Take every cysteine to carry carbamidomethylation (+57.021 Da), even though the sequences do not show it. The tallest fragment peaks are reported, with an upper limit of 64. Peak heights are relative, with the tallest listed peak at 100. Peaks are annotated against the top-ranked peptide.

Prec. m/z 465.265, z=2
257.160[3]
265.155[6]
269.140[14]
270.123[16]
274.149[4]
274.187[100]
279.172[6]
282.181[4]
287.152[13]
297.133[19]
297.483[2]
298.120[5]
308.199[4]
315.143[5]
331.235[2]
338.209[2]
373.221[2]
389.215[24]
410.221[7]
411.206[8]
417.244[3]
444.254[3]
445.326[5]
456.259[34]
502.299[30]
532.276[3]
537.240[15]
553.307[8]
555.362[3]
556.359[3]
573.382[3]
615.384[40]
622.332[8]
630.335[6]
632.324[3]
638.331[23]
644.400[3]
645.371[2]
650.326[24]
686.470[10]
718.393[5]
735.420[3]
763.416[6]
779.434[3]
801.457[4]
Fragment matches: [(274.187, "y2"), (389.215, "y3"), (502.299, "y4"), (615.384, "y5"), (308.199, "y5++"), (801.457, "y6"), (315.143, "b2"), (257.160, "y2-NH3"), (297.133, "b2-H2O"), (298.120, "b2-NH3"), (410.221, "b3-H2O"), (411.206, "b3-NH3"), (638.331, "b5-H2O"), (287.152, "a2"), (456.259, "precursor-H2O++")]
Assignment: QWIIDVR [confident]
Monoisotopic mass: 928.5131 Da
Explained intensity: 64%
Cleavages seen: 5 of 6
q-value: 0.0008
Source protein: SNF2/helicase domain protein (MXAN_5351, Q1D1H2)
Position in protein: 185-191
Observed mass: 928.515 Da
Residues the ladder does not order: V6-R7

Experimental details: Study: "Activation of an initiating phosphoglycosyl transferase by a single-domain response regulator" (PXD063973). Origin (species): Myxococcus xanthus DK 1622. Sample conditions: strain: DK1622 background; material: cells. The sample was digested using trypsin. MS instrument: Orbitrap Exploris 480 | fragmentation: HCD.